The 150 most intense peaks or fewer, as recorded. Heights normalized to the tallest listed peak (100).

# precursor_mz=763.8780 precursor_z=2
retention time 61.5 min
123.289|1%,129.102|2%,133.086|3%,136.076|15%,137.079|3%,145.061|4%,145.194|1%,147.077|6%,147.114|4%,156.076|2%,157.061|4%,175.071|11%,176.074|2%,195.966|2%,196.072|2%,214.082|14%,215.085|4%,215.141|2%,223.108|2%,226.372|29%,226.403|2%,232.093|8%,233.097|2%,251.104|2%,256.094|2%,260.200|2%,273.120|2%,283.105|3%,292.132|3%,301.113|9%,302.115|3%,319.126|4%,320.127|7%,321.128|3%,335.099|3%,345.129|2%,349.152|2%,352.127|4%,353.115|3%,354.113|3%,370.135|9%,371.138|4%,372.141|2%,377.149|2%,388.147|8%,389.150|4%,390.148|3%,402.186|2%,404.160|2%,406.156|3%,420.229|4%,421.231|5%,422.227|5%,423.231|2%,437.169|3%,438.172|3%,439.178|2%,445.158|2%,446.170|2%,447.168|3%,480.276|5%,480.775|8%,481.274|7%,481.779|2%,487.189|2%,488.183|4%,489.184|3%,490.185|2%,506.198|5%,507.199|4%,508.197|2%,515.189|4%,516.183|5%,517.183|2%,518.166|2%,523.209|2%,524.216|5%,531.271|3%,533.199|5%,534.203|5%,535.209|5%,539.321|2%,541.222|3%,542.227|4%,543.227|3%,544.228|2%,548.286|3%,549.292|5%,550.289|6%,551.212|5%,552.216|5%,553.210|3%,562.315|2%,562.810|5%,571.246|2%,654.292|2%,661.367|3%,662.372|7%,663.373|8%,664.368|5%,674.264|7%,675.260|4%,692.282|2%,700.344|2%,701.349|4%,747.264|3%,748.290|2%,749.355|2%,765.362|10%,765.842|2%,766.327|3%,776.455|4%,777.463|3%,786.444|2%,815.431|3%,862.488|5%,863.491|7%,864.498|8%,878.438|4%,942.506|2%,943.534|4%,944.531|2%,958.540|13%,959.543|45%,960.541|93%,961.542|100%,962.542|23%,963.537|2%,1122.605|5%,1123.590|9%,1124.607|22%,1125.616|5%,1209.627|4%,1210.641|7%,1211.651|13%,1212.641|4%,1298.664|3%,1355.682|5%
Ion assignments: 147.11 (y1); 260.20 (y2); 420.23 (y3); 548.29 (y4); 661.37 (y5); 958.54 (y8); 175.07 (b2); 232.09 (b3); 319.13 (b4); 406.16 (b5); 129.10 (y1-H2O); 157.06 (b2-H2O); 214.08 (b3-H2O); 301.11 (b4-H2O); 388.15 (b5-H2O); 551.21 (b6-H2O); 147.08 (a2); 136.08 (imm Y); 137.08 (imm Y isotope); 176.07 (b2 isotope); 215.09 (b3-H2O isotope); 233.10 (b3 isotope); 302.12 (b4-H2O isotope); 389.15 (b5-H2O isotope)
First choice: SSGSSYPSLLQC(cam)LK (confidence 99%)
Modified residues: carbamidomethylation on C12 | Molecular formula: C65H107N17O23S | Monoisotopic mass: 1525.7446 Da | Error: -2.1 ppm | Matched intensity: 16% | Source protein: Trypsin (P00761) | Position in protein: 134-147

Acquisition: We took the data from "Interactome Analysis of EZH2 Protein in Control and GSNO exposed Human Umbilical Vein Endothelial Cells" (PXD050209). Species of origin: Homo sapiens. Recorded for this sample: strain: HUVEC; material: endothelial cell lysate; extract: EZH2 immunoprecipitate. The digesting enzyme was trypsin. The instrument in this experiment was Orbitrap Exploris 240; ions were fragmented by HCD.